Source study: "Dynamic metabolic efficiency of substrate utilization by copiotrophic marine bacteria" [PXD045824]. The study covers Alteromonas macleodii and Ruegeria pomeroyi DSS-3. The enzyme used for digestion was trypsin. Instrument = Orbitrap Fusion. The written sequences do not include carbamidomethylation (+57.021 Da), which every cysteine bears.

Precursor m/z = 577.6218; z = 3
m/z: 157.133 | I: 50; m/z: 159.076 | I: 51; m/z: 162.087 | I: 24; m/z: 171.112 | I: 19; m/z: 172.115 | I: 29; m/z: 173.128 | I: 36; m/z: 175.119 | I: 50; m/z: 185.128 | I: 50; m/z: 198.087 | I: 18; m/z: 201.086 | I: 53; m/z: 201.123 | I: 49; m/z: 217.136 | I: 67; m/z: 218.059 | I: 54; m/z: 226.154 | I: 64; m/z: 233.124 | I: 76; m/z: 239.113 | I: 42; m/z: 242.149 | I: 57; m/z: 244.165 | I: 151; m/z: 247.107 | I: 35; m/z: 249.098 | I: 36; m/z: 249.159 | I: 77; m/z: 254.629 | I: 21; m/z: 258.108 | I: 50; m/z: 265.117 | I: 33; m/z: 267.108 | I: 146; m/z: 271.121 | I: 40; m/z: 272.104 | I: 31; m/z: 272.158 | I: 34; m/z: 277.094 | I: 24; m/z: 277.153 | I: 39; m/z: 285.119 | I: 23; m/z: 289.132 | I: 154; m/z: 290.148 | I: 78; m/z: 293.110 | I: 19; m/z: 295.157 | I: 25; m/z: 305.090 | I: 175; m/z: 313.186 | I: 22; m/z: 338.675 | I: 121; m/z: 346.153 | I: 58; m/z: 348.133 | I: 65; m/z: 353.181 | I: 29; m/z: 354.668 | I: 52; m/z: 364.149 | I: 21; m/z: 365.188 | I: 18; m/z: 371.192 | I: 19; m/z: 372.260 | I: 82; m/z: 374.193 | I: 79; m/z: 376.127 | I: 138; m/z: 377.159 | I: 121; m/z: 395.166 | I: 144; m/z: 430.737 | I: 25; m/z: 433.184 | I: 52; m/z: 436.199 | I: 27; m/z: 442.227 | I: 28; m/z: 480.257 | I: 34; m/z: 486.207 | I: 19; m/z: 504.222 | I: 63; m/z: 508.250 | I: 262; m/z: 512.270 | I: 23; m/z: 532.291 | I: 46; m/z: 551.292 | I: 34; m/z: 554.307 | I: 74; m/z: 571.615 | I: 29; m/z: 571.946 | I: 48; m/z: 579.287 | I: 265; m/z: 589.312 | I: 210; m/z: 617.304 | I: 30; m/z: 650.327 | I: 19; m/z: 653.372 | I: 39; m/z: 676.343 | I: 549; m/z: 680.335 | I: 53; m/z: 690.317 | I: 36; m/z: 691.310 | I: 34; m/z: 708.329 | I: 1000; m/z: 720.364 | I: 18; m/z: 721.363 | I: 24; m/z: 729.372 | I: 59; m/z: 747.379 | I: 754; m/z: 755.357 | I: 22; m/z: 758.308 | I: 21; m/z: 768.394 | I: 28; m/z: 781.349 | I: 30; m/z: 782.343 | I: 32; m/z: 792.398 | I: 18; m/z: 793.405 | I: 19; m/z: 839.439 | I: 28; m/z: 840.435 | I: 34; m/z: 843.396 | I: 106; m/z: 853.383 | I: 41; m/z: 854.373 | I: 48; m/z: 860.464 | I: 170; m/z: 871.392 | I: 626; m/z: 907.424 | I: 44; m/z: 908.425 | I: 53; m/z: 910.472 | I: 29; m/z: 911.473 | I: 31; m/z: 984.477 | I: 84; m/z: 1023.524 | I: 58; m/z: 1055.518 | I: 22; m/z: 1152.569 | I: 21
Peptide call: HEQLAEYLASGCKPK 99%
Modified residues: only the fixed ones; Calculated mass: 1729.8458 Da; Error: -1.3 ppm; Backbone bonds with an ion: 12 of 14; Source protein: Glutamate--cysteine ligase (gshA, Q5LMD8); Residues: 14-28; Protein's organism: Ruegeria pomeroyi; Neutral mass: 1729.844 Da; Residues whose order the peaks leave open: H1-E2, P14-K15
Annotated peaks: y(2)+ = 244.165 | y(3)+ = 372.260 | y(4)+ = 532.291 | y(5)+ = 589.312 | y(5)++ = 295.157 | y(6)+ = 676.343 | y(6)++ = 338.675 | y(7)+ = 747.379 | y(7)++ = 374.193 | y(8)+ = 860.464 | y(8)++ = 430.737 | y(9)+ = 1023.524 | y(9)++ = 512.270 | y(10)+ = 1152.569 | b(2)+ = 267.108 | b(3)+ = 395.166 | b(3)++ = 198.087 | b(4)+ = 508.250 | b(4)++ = 254.629 | b(5)+ = 579.287 | b(5)++ = 290.148 | b(6)+ = 708.329 | b(6)++ = 354.668 | b(7)+ = 871.392 | b(7)++ = 436.199 | b(8)+ = 984.477 | b(9)+ = 1055.518 | y(2)-H2O+ = 226.154 | y(7)-H2O+ = 729.372 | y(7)-H2O++ = 365.188 | b(2)-H2O+ = 249.098 | b(3)-H2O+ = 377.159 | b(6)-H2O+ = 690.317 | b(6)-NH3+ = 691.310 | b(6)-NH3++ = 346.153 | b(7)-H2O+ = 853.383 | b(7)-NH3+ = 854.373 | a(2)+ = 239.113 | a(4)+ = 480.257 | a(5)+ = 551.292 | a(6)+ = 680.335 | a(7)+ = 843.396 | precursor-H2O+++ = 571.615 | precursor-NH3+++ = 571.946 | internal LA-CO = 157.133 | internal AS = 159.076 | internal LA = 185.128 | internal AE = 201.086 | internal GC = 218.059 | internal QL = 242.149 | internal YL-CO = 249.159 | internal EQ = 258.108 | internal EY-CO = 265.117 | internal LAS = 272.158 | internal YL = 277.153 | internal CK = 289.132 | internal EY = 293.110 | internal SGC = 305.090 | internal QLA = 313.186 | internal EQL-H2O = 353.181 | internal AEY = 364.149 | internal EQL = 371.192 | internal ASGC = 376.127 | internal SGCK = 433.184 | internal EQLA = 442.227